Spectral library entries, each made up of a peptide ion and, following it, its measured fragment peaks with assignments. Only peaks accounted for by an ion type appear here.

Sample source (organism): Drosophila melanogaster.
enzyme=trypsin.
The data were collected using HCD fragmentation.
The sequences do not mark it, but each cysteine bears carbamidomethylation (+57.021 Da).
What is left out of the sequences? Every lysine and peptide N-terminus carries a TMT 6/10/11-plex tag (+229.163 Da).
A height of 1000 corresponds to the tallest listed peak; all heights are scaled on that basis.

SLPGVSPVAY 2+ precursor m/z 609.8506
	136.076 445 <Y immonium>
	143.118 35 <int(VA-CO)>
	155.082 112 <int(PG)>
	157.097 97 <int(GV)>
	169.098 58 <int(VS-H2O)>
	169.134 751 <int(PV-CO)>
	171.113 48 <int(VA)>
	182.082 476 <y1>
	185.092 137 <int(SP)>
	187.108 33 <int(VS)>
	197.129 439 <int(PV)>
	230.170 283 <intact tag>
	253.119 166 <y2>
	254.150 37 <int(PGV)>
	266.150 42 <int(VSP-H2O)>
	268.166 131 <int(LPG)>
	284.161 113 <int(VSP)>
	289.207 44 <a1>
	317.203 342 <b1>
	341.183 58 <int(PGVS)>
	355.199 38 <int(SPVA)>
	402.293 219 <a2>
	412.276 73 <b2-H2O>
	430.288 1000 <b2>
	449.239 29 <y4>
	556.368 36 <a4>
	584.362 927 <b4>
	655.436 410 <a5>
	683.431 547 <b5>
	742.468 147 <a6>
	752.453 924 <b6-H2O>
	770.463 806 <b6>
	938.588 39 <a8>
	966.586 42 <b8>
Match probability: 99%

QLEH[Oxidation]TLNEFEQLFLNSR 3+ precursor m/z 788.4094
	120.081 1000 <F immonium>
	158.093 122 <y1-NH3>
	175.120 210 <y1>
	215.139 93 <int(TL)>
	228.135 66 <int(LN)>
	230.171 434 <intact tag>
	277.119 102 <int(EF)>
	358.230 143 <b1>
	368.203 74 <b4-H2O²⁺>
	376.194 118 <y3>
	377.211 77 <b4²⁺>
	418.727 129 <b5-H2O²⁺>
	427.734 166 <b5²⁺>
	471.316 211 <b2>
	484.279 76 <b6²⁺>
	489.280 83 <y4>
	600.359 169 <b3>
	605.819 192 <b8²⁺>
	636.348 333 <y5>
	749.433 177 <y6>
	753.412 290 <b4>
	854.463 161 <b5>
	877.492 210 <y7>
	967.550 81 <b6>
	1006.536 158 <y8>
	1081.591 105 <b7>
Match probability: 90%